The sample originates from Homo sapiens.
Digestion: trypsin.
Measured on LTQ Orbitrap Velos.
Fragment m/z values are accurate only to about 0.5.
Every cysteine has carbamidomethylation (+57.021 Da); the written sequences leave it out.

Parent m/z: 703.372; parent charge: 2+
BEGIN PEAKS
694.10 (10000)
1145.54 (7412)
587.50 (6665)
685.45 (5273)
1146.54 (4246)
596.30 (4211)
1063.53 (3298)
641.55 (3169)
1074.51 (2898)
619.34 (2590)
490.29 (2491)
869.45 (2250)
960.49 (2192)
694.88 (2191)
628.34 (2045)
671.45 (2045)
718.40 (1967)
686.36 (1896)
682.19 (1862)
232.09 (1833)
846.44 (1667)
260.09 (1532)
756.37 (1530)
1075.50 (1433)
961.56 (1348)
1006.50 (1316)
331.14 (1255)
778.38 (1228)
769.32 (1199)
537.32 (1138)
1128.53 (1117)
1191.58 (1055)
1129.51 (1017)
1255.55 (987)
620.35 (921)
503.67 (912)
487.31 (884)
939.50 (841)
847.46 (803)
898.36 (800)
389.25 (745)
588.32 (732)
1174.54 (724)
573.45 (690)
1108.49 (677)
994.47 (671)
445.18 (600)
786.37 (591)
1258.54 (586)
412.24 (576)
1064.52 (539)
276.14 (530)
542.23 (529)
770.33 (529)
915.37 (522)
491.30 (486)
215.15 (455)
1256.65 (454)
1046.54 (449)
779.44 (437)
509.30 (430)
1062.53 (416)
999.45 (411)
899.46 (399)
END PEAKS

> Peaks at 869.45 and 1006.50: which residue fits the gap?
gap=137.05; residue=histidine (H); residue mass=137.06

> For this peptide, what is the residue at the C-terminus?
K, lysine.

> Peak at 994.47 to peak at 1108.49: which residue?
The separation is 114.02, consistent with asparagine (N) at residue mass 114.04.

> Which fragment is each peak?
412.24 = y3; 628.34 = y5; 756.37 = y6; 869.45 = y7; 1006.50 = y8; 503.67 = y8++; 1063.53 = y9; 1191.58 = y10; 596.30 = y10++; 215.15 = b2; 537.32 = b5; 778.38 = b7; 994.47 = b9; 1108.49 = b10; 1255.55 = b11; 1046.54 = y9-NH3; 1174.54 = y10-NH3; 587.50 = y10-H2O++; 509.30 = a5; 694.10 = parent-H2O++; 779.44 = b7 M+1; 1064.52 = y9 M+1; 1256.65 = b11 M+1

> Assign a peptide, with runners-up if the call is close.
#1 TIQGHLQSENFK[+4.0251] (prob. 99%)